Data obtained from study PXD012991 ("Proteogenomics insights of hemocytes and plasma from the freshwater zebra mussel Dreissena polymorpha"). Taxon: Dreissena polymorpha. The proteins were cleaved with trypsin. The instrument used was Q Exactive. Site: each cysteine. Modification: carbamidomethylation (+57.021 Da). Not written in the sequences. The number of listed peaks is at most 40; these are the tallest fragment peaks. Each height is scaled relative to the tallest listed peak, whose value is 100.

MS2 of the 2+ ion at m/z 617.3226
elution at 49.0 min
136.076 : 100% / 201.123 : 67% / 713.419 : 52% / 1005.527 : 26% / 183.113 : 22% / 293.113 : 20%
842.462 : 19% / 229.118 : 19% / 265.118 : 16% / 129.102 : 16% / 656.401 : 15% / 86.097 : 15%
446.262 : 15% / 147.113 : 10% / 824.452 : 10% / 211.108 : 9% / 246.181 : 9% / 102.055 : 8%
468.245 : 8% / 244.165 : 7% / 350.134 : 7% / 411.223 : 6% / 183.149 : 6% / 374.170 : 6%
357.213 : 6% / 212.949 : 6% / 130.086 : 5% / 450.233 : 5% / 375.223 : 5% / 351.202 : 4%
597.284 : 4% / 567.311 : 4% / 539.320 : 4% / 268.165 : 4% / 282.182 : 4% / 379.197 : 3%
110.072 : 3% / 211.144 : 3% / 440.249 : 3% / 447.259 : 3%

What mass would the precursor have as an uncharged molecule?
The expression (m/z − 1.00728) × 2 evaluates to 1232.631 Da.

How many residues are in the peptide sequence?
A total of 11 residues.

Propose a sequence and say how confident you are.
EVYEGPIAEVK (99%)

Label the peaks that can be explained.
147.113: y1, 246.181: y2, 375.223: y3, 446.262: y4, 656.401: y6, 713.419: y7, 357.213: y7(2+), 842.462: y8, 1005.527: y9, 229.118: b2, 129.102: y1-18, 130.086: y1-17, 824.452: y8-18, 211.108: b2-18, 374.170: b3-18, 102.055: a1, 201.123: a2, 183.149: internal PI-28, 211.144: internal PI, 265.118: internal YE-28, 268.165: internal GPI, 282.182: internal PIA, 293.113: internal YE, 350.134: internal YEG, 411.223: internal PIAE, 86.097: imm L/I, 136.076: imm Y

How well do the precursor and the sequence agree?
The calculated m/z equals 617.3217; accordingly, the error equals +1.4 ppm.

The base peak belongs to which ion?
It is imm Y at m/z 136.076: the immonium ion of tyrosine.

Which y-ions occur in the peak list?
y1, y2, y3, y4, y6, y7, y8 and y9.

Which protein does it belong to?
dihydropyrimidinase (DPMN_006551, A0A9D4MVN4), residues 487 to 497.